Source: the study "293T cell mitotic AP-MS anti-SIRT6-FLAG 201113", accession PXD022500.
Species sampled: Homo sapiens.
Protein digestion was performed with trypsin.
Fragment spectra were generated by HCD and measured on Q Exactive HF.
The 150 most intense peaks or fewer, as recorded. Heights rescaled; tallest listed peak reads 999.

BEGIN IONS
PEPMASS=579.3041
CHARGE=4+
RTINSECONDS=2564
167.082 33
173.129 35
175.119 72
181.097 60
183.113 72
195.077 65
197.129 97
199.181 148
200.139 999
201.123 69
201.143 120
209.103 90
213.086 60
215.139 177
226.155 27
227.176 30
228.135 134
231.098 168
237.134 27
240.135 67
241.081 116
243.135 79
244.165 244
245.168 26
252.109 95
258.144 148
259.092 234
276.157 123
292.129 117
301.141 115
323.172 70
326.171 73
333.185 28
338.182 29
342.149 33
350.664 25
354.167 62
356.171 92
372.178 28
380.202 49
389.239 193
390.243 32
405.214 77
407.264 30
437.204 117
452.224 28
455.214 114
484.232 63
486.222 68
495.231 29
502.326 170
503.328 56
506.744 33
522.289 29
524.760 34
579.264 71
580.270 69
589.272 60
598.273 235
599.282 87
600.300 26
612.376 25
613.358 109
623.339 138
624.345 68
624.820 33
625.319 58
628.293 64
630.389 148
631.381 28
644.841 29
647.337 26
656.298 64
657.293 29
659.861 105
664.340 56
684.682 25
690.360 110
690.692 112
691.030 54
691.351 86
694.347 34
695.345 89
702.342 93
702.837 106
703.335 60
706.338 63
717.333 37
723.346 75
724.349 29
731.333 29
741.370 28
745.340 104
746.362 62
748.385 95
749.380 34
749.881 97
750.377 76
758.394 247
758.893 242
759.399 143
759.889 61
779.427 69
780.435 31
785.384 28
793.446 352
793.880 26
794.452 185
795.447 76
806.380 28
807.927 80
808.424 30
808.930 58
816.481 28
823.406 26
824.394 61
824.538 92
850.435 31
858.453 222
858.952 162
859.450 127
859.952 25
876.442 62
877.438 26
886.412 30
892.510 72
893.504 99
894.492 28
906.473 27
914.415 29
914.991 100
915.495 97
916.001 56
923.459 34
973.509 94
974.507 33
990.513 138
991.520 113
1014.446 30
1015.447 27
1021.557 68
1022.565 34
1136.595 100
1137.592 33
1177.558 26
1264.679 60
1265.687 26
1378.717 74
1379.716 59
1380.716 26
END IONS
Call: [Carbamidomethyl]-GLEEITVHNKDEVYQILEK
Conf.: moderate, 65%
Precursor neutral mass: 2313.187 Da
Peaks accounted for:
- 276.16: y2
- 389.24: y3
- 502.33: y4
- 630.39: y5
- 793.45: y6
- 892.51: y7
- 1021.56: y8
- 1136.60: y9
- 1264.68: y10
- 1378.72: y11
- 758.39: y12++
- 807.93: y13++
- 858.45: y14++
- 914.99: y15++
- 228.14: b2
- 486.22: b4
- 647.34: b11++
- 258.14: y2-H2O
- 612.38: y5-H2O
- 613.36: y5-NH3
- 749.88: y12-NH3++
- 906.47: y15-NH3++
- 702.84: b12-H2O++
- 200.14: a2
- 338.18: int(TVH)
- 354.17: int(LEE-H2O)
- 372.18: int(LEE)
- 380.20: int(HNK)
- 405.21: int(YQI)
- 452.22: int(TVHN)
- 495.23: int(HNKD)
- 201.14: a2 13C
- 390.24: y3 13C
- 503.33: y4 13C
- 703.34: b12-H2O++ 13C
- 750.38: y12-NH3++ 13C
- 758.89: y12++ 13C
- 759.40: y12++ 13C2
- 794.45: y6 13C
- 808.42: y13++ 13C
- 808.93: y13++ 13C2
- 858.95: y14++ 13C
- 859.45: y14++ 13C2
- 859.95: y14++ 13C3
- 915.50: y15++ 13C
- 916.00: y15++ 13C2
- 1022.57: y8 13C
- 1137.59: y9 13C
- 1265.69: y10 13C
- 1379.72: y11 13C
- 1380.72: y11 13C2